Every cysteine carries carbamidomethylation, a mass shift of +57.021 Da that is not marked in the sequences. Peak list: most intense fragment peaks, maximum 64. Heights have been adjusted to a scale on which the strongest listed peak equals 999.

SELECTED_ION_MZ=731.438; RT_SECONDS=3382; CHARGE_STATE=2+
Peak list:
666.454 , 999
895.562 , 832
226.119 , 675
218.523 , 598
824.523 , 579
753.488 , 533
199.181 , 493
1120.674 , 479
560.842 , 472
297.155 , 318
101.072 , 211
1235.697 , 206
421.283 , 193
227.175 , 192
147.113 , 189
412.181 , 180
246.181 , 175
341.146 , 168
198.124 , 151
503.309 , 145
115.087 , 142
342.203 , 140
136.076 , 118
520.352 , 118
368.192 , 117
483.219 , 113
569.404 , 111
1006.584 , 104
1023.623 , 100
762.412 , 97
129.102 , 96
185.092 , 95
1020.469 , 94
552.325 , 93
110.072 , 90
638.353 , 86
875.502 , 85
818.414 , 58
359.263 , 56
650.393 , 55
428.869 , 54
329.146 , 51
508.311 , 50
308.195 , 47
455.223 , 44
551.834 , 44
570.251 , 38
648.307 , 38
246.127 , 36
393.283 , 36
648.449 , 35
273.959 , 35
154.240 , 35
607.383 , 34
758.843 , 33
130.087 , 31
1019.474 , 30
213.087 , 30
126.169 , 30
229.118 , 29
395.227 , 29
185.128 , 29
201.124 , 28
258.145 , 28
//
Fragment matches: {"101.072": "immonium Q", "129.102": "y1-18", "130.087": "y1-17", "147.113": "y1", "185.092": "int. SP", "198.124": "int. PQ-28", "199.181": "a2", "201.124": "int. ID-28", "213.087": "int. DP", "226.119": "int. PQ", "227.175": "b2", "229.118": "int. ID", "246.181": "y2", "297.155": "int. PQA", "308.195": "int. PPL", "341.146": "int. DPQ", "342.203": "b3", "359.263": "y3", "368.192": "int. PQAA", "395.227": "int. SPPL", "412.181": "int. DPQA", "421.283": "int. PPLI", "455.223": "int. PQAAS", "503.309": "y10-18^2", "520.352": "int. PPLIV", "551.834": "y11-18^2", "552.325": "y11-17^2", "560.842": "y11^2", "569.404": "y5", "638.353": "b6", "666.454": "y6", "753.488": "y7", "824.523": "y8", "895.562": "y9", "1006.584": "y10-17", "1023.623": "y10", "1120.674": "y11", "1235.697": "y12"}
First choice: IIDPQAASPPLIVK
ID confidence: 0.99
Modified residues: none | Matched intensity: 81% | Bond coverage: 11 of 13 | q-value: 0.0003 | Measured neutral mass: 1460.861 Da | Order taken from the database: P10-L11

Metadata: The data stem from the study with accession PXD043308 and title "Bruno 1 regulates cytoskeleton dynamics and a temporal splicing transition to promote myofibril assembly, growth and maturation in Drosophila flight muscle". Sample species: Drosophila melanogaster. Recorded for this sample: material: flight muscle. Protease: trypsin. Acquired on Q Exactive HF with HCD.